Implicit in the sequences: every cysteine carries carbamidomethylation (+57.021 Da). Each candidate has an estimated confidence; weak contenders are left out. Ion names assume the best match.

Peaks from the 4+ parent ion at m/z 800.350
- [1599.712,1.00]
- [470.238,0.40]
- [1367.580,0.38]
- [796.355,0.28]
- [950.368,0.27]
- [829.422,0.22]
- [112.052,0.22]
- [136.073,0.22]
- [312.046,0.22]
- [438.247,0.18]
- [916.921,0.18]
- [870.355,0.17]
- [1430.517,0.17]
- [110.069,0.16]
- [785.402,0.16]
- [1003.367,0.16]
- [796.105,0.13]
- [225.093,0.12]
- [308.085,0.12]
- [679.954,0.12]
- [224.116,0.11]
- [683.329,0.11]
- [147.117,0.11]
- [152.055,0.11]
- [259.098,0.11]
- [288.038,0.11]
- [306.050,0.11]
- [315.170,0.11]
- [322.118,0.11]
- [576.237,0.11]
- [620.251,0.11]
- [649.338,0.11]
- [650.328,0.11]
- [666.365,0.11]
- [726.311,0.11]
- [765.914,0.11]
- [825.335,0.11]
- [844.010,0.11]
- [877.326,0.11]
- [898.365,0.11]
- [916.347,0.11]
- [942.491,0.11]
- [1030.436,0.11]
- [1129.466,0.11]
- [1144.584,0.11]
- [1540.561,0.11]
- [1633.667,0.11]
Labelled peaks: 470.24 -> y4 | 1367.58 -> y11 | 870.36 -> y15++ | 950.37 -> y16++ +C | 666.37 -> b6 | 829.42 -> b7 +Y | 942.49 -> b8 +L | 650.33 -> b11++ +YGH | 315.17 -> y3-H2O | 649.34 -> b6-NH3 | 1144.58 -> b10-H2O | 796.11 -> prec-NH3++++ | 110.07 -> H immonium | 136.07 -> Y immonium | 796.36 -> prec-NH3++++ isotope
What it could be:
  LTNHSLYLYGHCAEGDCREDEHAHEGK (90%)
Modifications: only the fixed ones | Calculated mass: 3197.3679 Da | Share of listed intensity explained: 37% | Bonds covered: 7 of 26 | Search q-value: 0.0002 | Organism: Escherichia coli | Order not shown by the fragments: L1-L6, Y9-H11, A13-D16, C17-A23, H24-K27

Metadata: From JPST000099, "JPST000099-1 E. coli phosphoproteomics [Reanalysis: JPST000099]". The sample was taken from Escherichia coli. Sample details: extract: phosphopeptide enrichment. The proteins had been digested by trypsin. The experiment used TripleTOF 5600 as its mass spectrometer.